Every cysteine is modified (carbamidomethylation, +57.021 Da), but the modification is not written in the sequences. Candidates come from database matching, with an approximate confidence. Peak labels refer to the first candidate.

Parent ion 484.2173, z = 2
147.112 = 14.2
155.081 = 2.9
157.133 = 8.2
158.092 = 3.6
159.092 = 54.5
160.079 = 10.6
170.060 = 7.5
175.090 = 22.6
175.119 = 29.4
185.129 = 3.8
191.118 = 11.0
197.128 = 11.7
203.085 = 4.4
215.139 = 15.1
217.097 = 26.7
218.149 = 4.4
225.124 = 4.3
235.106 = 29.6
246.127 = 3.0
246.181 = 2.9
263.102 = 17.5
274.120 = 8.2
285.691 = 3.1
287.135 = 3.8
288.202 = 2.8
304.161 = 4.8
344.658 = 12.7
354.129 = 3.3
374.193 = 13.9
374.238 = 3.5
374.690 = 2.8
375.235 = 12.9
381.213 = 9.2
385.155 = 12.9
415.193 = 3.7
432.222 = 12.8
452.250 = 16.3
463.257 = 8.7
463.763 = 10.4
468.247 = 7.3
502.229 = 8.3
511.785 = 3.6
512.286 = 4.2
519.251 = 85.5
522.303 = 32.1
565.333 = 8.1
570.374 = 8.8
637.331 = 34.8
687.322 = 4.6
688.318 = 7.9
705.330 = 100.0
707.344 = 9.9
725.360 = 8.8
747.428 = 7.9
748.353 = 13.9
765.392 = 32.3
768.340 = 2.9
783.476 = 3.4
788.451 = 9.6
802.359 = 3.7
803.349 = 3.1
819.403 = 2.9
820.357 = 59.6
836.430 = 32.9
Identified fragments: {"705.330": "y5", "519.251": "y4", "820.357": "y6", "159.092": "Imm-W", "235.106": "a2", "175.119": "y1", "263.102": "b2", "432.222": "y3", "344.658": "y5-NH3++", "502.229": "y4-NH3", "274.120": "WS internal", "304.161": "y2", "687.322": "y5-H2O", "287.135": "y2-NH3", "415.193": "y3-NH3", "158.092": "y1-NH3"}
Possible sequences:
  FDWSQER (0.99)
Modifications: none
Elemental formula: C43H58N12O14
Precursor error: +0.5 ppm
Matched intensity: 47%
Bond coverage: 6 of 6
Protein: Oligoendopeptidase F (B9G79_01560, A0A1Z3ND22)
Location: 133-139
Organism: Bdellovibrio bacteriovorus
Looks chimeric with: MAQDFSLR [z=2] - b2 203.085, y2 288.202, y3 375.235, y4 522.303, y5 637.331, y6 765.392, y7 836.430

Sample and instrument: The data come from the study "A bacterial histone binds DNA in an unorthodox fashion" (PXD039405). Sample details: organism: Bdellovibrio bacteriovorus; material: cells; extract: whole cell extract; method: Q Exactive, HCD, 120 min gradient. Protease used: trypsin. These are HCD spectra.